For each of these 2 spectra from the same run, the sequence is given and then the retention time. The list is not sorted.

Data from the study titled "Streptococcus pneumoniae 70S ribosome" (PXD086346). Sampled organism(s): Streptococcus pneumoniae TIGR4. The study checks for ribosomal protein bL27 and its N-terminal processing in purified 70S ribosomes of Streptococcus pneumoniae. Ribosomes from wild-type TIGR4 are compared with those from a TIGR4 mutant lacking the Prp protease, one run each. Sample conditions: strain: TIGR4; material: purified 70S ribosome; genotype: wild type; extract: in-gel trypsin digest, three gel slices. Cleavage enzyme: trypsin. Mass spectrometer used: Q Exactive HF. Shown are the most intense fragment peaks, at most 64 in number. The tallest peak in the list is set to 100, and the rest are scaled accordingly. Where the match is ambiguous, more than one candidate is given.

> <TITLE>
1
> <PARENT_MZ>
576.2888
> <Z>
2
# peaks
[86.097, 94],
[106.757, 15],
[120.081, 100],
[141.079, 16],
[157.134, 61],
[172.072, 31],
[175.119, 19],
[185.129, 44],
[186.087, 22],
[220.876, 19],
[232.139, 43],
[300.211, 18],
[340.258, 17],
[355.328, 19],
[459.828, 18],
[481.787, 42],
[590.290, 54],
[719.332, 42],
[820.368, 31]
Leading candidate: LAFTETGQER
Estimated confidence: very high, 99%
Annotation:
m/z 175.119: y1
m/z 590.290: y5
m/z 719.332: y6
m/z 185.129: b2
m/z 157.134: a2
m/z 186.087: internal-GQ
m/z 86.097: Imm-L/I
m/z 120.081: Imm-F
Retention time: 36.3 min

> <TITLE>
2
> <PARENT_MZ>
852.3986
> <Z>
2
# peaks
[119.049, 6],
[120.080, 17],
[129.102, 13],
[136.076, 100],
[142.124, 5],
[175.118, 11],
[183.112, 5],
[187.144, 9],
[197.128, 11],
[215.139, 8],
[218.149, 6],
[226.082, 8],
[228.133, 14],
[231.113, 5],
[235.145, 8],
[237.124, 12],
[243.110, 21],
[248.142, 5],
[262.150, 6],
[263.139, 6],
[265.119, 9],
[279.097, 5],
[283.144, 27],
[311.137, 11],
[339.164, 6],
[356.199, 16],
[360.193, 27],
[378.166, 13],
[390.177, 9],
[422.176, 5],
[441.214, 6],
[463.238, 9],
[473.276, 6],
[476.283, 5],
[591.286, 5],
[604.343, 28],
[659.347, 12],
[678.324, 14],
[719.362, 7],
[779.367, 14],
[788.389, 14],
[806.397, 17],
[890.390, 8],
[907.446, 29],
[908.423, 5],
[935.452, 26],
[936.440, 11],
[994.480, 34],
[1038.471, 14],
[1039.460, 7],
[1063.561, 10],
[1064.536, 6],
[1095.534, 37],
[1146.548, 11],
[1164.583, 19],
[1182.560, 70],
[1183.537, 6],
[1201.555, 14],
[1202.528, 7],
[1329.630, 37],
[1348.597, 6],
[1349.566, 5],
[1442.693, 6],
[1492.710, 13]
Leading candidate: INQFYMQTSQNMAK
Estimated confidence: very high, 99%
Annotation:
m/z 218.149: y2
m/z 463.238: y4
m/z 591.286: y5
m/z 678.324: y6
m/z 779.367: y7
m/z 907.446: y8
m/z 1038.471: y9
m/z 1201.555: y10
m/z 1348.597: y11
m/z 228.133: b2
m/z 356.199: b3
m/z 129.102: y1-H2O
m/z 890.390: y8-NH3
m/z 1183.537: y10-H2O
m/z 339.164: b3-NH3
m/z 390.177: internal-NQF
m/z 120.080: Imm-F
m/z 136.076: Imm-Y
Retention time: 54.6 min